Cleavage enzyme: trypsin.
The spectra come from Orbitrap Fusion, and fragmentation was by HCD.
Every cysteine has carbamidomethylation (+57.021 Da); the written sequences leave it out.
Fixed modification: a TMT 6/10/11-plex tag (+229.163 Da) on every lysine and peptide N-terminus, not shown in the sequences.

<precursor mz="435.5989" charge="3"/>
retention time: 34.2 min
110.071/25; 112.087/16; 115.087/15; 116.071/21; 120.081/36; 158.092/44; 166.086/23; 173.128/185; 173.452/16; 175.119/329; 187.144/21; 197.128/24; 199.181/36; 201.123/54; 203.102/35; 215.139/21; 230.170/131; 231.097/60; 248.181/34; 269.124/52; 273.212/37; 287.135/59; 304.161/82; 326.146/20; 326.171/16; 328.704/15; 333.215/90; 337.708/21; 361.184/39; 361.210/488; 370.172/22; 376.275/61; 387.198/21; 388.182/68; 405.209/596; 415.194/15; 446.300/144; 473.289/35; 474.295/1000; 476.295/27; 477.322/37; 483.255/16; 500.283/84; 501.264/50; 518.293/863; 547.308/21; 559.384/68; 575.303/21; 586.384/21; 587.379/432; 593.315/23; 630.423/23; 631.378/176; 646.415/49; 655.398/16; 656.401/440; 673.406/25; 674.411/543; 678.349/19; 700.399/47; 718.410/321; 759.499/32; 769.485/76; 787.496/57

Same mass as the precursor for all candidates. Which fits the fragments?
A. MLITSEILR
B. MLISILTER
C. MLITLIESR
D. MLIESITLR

B. b and y ions that find a matching peak: 5 for A, 11 for B, 5 for C and 5 for D.

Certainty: 99%
Ion assignments: 175.119: y1 +R, 304.161: y2 +E, 405.209: y3 +T, 518.293: y4 +L, 631.378: y5 +I, 718.410: y6 +S, 361.210: b1 +M, 474.295: b2 +L, 587.379: b3 +I, 674.411: b4 +S, 787.496: b5 +I, 158.092: y1-NH3, 287.135: y2-NH3, 387.198: y3-H2O, 388.182: y3-NH3, 500.283: y4-H2O, 501.264: y4-NH3, 700.399: y6-H2O, 656.401: b4-H2O, 769.485: b5-H2O, 333.215: a1, 446.300: a2, 559.384: a3, 646.415: a4, 759.499: a5, 173.128: IS-CO internal, 187.144: LT-CO internal, 197.128: LT-H2O internal, 201.123: IS internal, 203.102: TE-CO internal, 215.139: LT internal, 231.097: TE internal, 112.087: imm R-NH3, 230.170: whole tag